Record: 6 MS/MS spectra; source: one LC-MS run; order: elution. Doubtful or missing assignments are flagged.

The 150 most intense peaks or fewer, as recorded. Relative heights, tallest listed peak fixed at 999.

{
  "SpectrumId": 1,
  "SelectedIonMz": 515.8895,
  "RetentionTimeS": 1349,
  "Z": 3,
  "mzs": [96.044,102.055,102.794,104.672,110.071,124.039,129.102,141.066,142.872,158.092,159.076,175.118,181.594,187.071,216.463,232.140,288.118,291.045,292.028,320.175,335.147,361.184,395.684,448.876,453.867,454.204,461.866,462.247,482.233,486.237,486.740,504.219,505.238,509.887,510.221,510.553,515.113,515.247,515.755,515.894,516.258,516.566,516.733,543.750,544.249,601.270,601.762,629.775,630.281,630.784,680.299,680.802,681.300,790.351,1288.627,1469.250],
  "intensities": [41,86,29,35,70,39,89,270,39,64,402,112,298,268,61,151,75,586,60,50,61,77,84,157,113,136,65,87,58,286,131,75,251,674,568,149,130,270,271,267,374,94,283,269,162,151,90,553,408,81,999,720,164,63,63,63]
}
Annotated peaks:
mz,ion
175.118,y1
232.140,y2
361.184,y3
505.238,y5
486.237,y10++
543.750,y11++
601.270,y12++
629.775,y13++
680.299,y14++
453.867,y14+++
187.071,b2
288.118,b3
158.092,y1-NH3
159.076,a2
509.887,precursor-H2O+++
515.894,precursor+++
102.055,imm E
454.204,y14+++ 13C
486.740,y10++ 13C
510.221,precursor-H2O+++ 13C
510.553,precursor-H2O+++ 13C2
544.249,y11++ 13C
630.281,y13++ 13C
630.784,y13++ 13C2
680.802,y14++ 13C
681.300,y14++ 13C2
Proposed peptide: GETGDDGRD[Dehydrated]GVGSEGR
Assignment confidence: 80%
Observed mass: 1544.647 Da

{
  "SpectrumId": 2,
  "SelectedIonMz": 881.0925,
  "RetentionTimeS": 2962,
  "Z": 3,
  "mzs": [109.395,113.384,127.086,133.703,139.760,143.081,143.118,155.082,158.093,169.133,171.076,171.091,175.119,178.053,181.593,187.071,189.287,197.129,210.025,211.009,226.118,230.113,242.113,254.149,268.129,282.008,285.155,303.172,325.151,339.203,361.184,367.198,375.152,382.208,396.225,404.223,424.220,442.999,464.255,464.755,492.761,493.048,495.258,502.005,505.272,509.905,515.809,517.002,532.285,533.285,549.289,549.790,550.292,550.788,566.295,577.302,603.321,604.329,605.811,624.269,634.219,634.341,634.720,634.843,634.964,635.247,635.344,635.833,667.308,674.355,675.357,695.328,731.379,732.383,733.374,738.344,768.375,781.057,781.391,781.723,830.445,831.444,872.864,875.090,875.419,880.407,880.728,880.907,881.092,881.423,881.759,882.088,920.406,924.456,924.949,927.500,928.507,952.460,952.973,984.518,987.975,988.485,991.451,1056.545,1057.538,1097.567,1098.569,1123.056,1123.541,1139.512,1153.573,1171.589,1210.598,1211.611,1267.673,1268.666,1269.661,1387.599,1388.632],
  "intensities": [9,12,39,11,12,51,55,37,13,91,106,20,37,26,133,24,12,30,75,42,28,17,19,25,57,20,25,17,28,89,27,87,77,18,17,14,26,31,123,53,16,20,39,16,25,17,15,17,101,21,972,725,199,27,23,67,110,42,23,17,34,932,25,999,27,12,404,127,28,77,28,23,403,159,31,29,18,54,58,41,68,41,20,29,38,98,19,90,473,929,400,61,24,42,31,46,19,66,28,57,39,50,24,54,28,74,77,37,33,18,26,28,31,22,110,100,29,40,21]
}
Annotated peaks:
mz,ion
175.119,y1
361.184,y3
927.500,y9
464.255,y9++
577.302,y11++
1210.598,y12
605.811,y12++
952.460,y21++
987.975,y22++
187.071,b2
667.308,b8
738.344,b9
158.093,y1-NH3
875.090,precursor-H2O+++
881.092,precursor+++
464.755,y9++ 13C
875.419,precursor-H2O+++ 13C
881.423,precursor+++ 13C
881.759,precursor+++ 13C2
882.088,precursor+++ 13C3
928.507,y9 13C
988.485,y22++ 13C
1211.611,y12 13C
Proposed peptide: GEGGPP[Oxidation]GVAGPP[Oxidation]GGSGPAGP[Oxidation]P[Oxidation]GPQGVKGER
Assignment confidence: 25%
Other candidates: GEGGPP[Oxidation]GVAGPP[Oxidation]GGSGPAGPP[Oxidation]GP[Oxidation]QGVKGER - 5%
Localization is not certain.
Observed mass: 2640.256 Da

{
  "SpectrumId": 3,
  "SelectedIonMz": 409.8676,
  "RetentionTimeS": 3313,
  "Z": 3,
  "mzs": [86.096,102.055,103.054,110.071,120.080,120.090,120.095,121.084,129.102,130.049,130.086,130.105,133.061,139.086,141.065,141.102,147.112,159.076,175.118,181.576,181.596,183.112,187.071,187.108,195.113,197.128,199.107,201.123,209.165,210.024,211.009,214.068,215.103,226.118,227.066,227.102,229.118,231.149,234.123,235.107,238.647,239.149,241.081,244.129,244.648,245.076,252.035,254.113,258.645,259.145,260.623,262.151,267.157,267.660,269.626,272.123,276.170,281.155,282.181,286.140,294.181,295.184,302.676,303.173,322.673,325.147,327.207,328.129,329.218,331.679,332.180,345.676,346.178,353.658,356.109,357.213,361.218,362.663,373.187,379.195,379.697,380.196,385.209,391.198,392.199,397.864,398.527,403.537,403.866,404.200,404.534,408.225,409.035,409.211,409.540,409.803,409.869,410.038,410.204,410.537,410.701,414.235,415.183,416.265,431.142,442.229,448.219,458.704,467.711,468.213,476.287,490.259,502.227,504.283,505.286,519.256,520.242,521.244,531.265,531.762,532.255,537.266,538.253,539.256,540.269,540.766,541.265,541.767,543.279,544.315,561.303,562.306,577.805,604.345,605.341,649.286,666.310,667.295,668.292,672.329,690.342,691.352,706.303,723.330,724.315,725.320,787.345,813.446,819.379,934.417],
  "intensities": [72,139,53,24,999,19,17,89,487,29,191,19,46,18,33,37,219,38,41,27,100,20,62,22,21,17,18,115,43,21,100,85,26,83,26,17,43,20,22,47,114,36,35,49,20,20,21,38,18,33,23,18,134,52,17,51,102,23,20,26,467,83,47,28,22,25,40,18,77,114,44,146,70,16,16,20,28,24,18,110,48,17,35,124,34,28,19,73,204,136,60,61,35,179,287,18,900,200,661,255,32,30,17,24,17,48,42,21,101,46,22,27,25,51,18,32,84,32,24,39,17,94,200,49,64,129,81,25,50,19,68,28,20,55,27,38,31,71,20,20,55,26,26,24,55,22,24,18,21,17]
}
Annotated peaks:
mz,ion
147.112,y1
294.181,y2
538.253,y4
269.626,y4++
667.295,y5
724.315,y6
362.663,y6++
540.766,y9++
276.170,b2
391.198,b3
504.283,b4
561.303,b5
281.155,b5++
690.342,b6
345.676,b6++
819.379,b7
934.417,b8
467.711,b8++
129.102,y1-H2O
130.086,y1-NH3
520.242,y4-H2O
260.623,y4-H2O++
649.286,y5-H2O
325.147,y5-H2O++
706.303,y6-H2O
353.658,y6-H2O++
531.762,y9-H2O++
532.255,y9-NH3++
259.145,b2-NH3
373.187,b3-H2O
244.129,b4-NH3++
672.329,b6-H2O
458.704,b8-H2O++
476.287,a4
403.866,precursor-H2O+++
409.869,precursor+++
159.076,internal GE-CO
187.071,internal GE
201.123,internal DL-CO
227.066,internal EN[Deamidated]-H2O
229.118,internal DL
245.076,internal EN[Deamidated]
286.140,internal DLG
357.213,internal KDL
414.235,internal KDLG
415.183,internal DLGE
431.142,internal GEEN[Deamidated]
86.096,imm L/I
102.055,imm E
120.080,imm F
121.084,imm F 13C
130.105,y1-H2O 13C
295.184,y2 13C
346.178,b6++ 13C
392.199,b3 13C
404.200,precursor-H2O+++ 13C
404.534,precursor-H2O+++ 13C2
410.204,precursor+++ 13C
410.537,precursor+++ 13C2
468.213,b8++ 13C
505.286,b4 13C
521.244,y4-H2O 13C
539.256,y4 13C
541.265,y9++ 13C
541.767,y9++ 13C2
562.306,b5 13C
725.320,y6 13C
Proposed peptide: FKDLGEEN[Deamidated]FK
Assignment confidence: 90%
Observed mass: 1226.581 Da

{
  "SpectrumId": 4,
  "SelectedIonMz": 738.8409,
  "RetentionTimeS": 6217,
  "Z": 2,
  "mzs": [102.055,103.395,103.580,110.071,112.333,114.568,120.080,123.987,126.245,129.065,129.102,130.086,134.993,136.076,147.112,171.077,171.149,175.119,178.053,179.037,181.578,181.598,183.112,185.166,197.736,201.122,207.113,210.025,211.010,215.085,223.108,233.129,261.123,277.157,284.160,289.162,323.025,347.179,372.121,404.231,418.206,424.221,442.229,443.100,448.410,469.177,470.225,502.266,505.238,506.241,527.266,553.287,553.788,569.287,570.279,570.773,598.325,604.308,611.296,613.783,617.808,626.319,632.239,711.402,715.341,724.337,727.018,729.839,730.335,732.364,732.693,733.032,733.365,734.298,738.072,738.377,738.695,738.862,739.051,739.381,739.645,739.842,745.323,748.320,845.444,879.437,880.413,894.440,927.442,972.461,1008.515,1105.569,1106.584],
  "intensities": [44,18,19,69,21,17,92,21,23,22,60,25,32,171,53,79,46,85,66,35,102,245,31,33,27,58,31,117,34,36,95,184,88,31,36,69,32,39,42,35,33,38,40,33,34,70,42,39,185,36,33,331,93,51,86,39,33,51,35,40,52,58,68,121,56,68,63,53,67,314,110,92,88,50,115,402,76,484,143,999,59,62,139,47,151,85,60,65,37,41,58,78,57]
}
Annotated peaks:
mz,ion
175.119,y1
289.162,y2
418.206,y3
505.238,y4
604.308,y5
732.364,y6
845.444,y7
1008.515,y8
1105.569,y9
553.287,y9++
617.808,y10++
372.121,b3
469.177,b4
632.239,b5
745.323,b6
972.461,b8
715.341,y6-NH3
215.085,a2
729.839,precursor-H2O++
730.335,precursor-NH3++
502.266,internal PYIQ
102.055,imm E
136.076,imm Y
506.241,y4 13C
553.788,y9++ 13C
733.365,y6 13C
Proposed peptide: C[Pyro-carbamidomethyl]VEPYIQVSENR
Assignment confidence: 75%
Observed mass: 1475.667 Da

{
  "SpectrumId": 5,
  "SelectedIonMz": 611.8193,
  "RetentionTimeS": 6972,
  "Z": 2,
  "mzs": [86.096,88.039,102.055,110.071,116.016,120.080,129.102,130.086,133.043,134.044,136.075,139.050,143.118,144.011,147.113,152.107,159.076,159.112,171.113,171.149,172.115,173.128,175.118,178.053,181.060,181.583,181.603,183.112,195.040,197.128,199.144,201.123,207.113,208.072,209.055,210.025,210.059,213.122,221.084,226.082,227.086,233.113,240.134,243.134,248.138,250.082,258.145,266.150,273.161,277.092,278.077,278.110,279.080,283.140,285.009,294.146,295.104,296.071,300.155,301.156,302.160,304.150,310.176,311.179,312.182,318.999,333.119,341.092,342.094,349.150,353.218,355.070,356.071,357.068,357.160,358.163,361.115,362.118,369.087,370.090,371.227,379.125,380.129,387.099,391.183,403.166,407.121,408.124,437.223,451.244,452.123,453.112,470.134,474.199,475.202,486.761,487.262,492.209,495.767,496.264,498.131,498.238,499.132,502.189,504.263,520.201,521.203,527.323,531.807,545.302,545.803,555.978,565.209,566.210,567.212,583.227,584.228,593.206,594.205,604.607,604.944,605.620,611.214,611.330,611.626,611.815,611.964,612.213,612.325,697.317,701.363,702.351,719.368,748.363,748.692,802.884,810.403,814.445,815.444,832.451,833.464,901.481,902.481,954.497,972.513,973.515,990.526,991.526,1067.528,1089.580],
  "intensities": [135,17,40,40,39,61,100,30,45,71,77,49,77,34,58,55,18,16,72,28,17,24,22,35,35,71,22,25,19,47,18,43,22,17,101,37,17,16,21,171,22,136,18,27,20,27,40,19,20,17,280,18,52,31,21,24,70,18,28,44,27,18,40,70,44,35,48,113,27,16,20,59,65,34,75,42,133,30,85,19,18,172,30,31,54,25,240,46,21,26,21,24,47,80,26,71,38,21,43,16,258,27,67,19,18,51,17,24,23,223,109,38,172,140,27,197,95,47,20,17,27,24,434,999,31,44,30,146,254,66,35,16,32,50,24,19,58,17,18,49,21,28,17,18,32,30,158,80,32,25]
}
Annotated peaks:
mz,ion
134.044,y1
233.113,y2
304.150,y3
391.183,y4
504.263,y5
171.113,b2
371.227,b4
719.368,b7
832.451,b8
990.526,b10
1089.580,b11
353.218,b4-H2O
701.363,b7-H2O
702.351,b7-NH3
814.445,b8-H2O
901.481,b9-H2O
972.513,b10-H2O
143.118,a2
611.815,precursor++
86.096,imm L/I
88.039,imm D
120.080,imm F
172.115,b2 13C
815.444,b8-H2O 13C
902.481,b9-H2O 13C
973.515,b10-H2O 13C
991.526,b10 13C
Proposed peptide: LGLSFNSISAVD
Assignment confidence: 75%
Observed mass: 1221.624 Da

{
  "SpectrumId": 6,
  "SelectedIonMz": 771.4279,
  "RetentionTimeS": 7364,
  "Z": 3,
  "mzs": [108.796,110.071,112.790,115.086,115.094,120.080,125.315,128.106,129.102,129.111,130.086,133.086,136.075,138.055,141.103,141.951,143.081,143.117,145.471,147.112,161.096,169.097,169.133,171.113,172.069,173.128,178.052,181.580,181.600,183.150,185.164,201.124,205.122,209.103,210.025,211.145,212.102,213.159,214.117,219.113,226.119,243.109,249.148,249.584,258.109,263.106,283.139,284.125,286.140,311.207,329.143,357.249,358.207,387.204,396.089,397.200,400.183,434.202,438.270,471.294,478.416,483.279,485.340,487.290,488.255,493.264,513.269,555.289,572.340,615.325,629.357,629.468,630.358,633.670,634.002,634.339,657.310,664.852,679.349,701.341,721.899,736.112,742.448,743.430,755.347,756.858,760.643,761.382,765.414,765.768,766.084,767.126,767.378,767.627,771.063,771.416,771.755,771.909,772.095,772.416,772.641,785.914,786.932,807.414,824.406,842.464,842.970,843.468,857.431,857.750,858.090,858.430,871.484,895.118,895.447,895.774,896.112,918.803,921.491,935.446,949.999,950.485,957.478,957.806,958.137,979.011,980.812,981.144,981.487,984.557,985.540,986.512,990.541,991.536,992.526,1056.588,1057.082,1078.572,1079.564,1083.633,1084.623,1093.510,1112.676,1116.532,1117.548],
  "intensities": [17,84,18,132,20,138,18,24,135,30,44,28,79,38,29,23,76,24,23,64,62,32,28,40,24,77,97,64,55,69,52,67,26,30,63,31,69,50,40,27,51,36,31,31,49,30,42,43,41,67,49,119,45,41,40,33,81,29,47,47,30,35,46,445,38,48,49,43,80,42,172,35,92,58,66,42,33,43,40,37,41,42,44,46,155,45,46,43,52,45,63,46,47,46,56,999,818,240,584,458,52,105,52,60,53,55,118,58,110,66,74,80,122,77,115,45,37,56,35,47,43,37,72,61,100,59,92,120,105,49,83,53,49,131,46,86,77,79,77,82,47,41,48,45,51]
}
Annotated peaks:
mz,ion
147.112,y1
357.249,y3
471.294,y4
572.340,y5
629.357,y6
742.448,y7
871.484,y8
984.557,y9
1083.633,y10
992.526,y18++
493.264,b9++
1116.532,b10
615.325,b11++
664.852,b12++
785.914,b14++
842.464,b15++
921.491,b17++
129.102,y1-H2O
130.086,y1-NH3
211.145,b2-NH3
311.207,b3-H2O
555.289,b5-H2O
765.414,precursor-H2O+++
120.080,imm F
630.358,y6 13C
Proposed peptide: KVTFN[Ammonia-loss]GLNQMIVIELGTNPLK
Assignment confidence: 45%
Other candidates: KVTFNGLN[Ammonia-loss]QMIVIELGTNPLK - 20%
Localization is not certain.
Observed mass: 2311.262 Da

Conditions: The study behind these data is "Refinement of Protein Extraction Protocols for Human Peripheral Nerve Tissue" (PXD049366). organism=Homo sapiens. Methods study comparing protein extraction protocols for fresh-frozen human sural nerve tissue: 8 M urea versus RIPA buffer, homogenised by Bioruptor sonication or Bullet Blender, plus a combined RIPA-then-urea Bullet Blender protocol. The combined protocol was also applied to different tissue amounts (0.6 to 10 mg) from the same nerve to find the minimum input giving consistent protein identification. Recorded for this sample: material: sural nerve tissue, fresh frozen; extract: RIPA buffer then 8 M urea, Bullet Blender; dose: 600 µg tissue. Digestion of the proteins employed trypsin. The spectra come from Orbitrap Eclipse, and fragmentation was by HCD.